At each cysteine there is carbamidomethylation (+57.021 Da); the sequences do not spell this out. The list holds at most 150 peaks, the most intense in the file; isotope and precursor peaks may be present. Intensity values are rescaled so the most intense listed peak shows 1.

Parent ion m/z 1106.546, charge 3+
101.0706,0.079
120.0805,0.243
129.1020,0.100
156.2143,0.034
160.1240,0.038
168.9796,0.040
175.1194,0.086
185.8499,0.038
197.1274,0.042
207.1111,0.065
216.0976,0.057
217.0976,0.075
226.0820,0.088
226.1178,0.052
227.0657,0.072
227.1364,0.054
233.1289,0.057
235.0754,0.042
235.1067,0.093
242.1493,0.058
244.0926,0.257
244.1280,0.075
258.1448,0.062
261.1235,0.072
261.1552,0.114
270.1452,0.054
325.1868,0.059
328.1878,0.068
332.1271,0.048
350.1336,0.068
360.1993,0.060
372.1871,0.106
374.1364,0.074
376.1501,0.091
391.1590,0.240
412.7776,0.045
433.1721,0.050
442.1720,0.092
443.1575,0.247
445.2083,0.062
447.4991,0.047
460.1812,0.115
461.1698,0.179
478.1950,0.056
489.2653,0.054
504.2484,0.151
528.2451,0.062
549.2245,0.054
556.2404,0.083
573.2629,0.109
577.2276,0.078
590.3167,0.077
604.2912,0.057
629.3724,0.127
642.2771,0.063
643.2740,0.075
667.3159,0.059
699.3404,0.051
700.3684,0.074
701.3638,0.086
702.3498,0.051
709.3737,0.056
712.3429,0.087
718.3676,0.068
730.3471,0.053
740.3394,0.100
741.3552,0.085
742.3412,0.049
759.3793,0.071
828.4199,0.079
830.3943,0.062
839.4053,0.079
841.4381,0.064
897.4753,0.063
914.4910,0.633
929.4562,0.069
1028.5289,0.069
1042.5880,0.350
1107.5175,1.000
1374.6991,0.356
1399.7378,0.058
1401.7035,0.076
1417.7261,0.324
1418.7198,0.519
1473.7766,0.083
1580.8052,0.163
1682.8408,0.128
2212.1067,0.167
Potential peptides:
1. QDFSLSVALDGGSM(+15.99)LVTYPYDKPVQTVENK - 90%
Formula: C147H229N35O50S; Theoretical neutral mass: 3316.6173 Da; Matched intensity: 55%; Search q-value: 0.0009; Order not fixed by the main ion series: Q1-D2, L5-V16, P19-D21, P23-V24, V27-E28, N29-K30
Ions assigned: 101.0706 -> a1, 120.0805 -> imm. F, 129.1020 -> y1-H2O, 197.1274 -> int PV, 207.1111 -> int FS-CO, 216.0976 -> a2, 217.0976 -> int FS-H2O, 226.0820 -> b2-H2O, 227.0657 -> b2-NH3, 233.1289 -> int YP-CO, 235.0754 -> int SM(+15.99), 235.1067 -> int FS, 244.0926 -> b2, 244.1280 -> y2-NH3, 258.1448 -> int SVA, 261.1235 -> int YP, 261.1552 -> y2, 325.1868 -> int PVQ, 350.1336 -> int DFS, 372.1871 -> y3-H2O, 374.1364 -> b3-NH3, 376.1501 -> int PYD, 391.1590 -> b3, 460.1812 -> b4-H2O, 461.1698 -> b4-NH3, 478.1950 -> b4, 489.2653 -> y4, 504.2484 -> int PYDK, 573.2629 -> b5-H2O, 590.3167 -> y5, 700.3684 -> y6-H2O, 709.3737 -> y12++, 718.3676 -> y6, 759.3793 -> b7-H2O, 830.3943 -> b8-H2O, 841.4381 -> y14++, 897.4753 -> y8-NH3, 914.4910 -> y8, 1042.5880 -> y9, 1399.7378 -> y12-H2O, 1417.7261 -> y12, 1418.7198 -> y12 isotope, 1580.8052 -> y13

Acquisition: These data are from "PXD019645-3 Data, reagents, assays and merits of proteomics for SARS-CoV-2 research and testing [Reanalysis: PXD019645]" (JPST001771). Experimental condition: material: cells. Digestion enzyme: trypsin. Which instrument? Orbitrap Fusion Lumos.